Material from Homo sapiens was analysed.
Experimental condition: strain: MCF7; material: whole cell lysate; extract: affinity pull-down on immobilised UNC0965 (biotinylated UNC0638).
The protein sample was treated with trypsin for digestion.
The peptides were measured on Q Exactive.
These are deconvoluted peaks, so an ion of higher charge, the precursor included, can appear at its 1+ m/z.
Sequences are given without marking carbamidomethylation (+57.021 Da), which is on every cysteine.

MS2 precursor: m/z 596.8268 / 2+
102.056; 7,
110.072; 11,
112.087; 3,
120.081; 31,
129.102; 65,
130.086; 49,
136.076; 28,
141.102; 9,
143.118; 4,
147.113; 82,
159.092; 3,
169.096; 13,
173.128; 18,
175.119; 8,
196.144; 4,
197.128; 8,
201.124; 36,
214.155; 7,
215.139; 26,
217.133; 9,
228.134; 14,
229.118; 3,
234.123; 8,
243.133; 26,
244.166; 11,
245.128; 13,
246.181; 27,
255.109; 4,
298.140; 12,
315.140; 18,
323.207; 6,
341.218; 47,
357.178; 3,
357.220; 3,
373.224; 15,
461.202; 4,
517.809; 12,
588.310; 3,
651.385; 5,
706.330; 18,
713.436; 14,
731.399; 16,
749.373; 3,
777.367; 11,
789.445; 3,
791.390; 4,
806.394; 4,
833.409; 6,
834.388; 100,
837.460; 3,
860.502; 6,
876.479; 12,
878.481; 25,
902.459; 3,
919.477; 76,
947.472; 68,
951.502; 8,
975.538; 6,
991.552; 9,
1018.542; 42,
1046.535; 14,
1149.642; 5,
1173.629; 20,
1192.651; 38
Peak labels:
147.113 → y1
246.181 → y2
244.166 → y5++
517.809 → y9++
315.140 → b2
706.330 → b5
777.367 → b6
834.388 → b7
947.472 → b8
1046.535 → b9
129.102 → y1-H2O
130.086 → y1-NH3
749.373 → a6
806.394 → a7
919.477 → a8
1018.542 → a9
588.310 → precursor-NH3++
1192.651 → precursor
341.218 → internal AGLV
112.087 → imm(R-NH3)
120.081 → imm(F)
Top candidate: [Carbamyl]-DRPFFAGLVK - 40%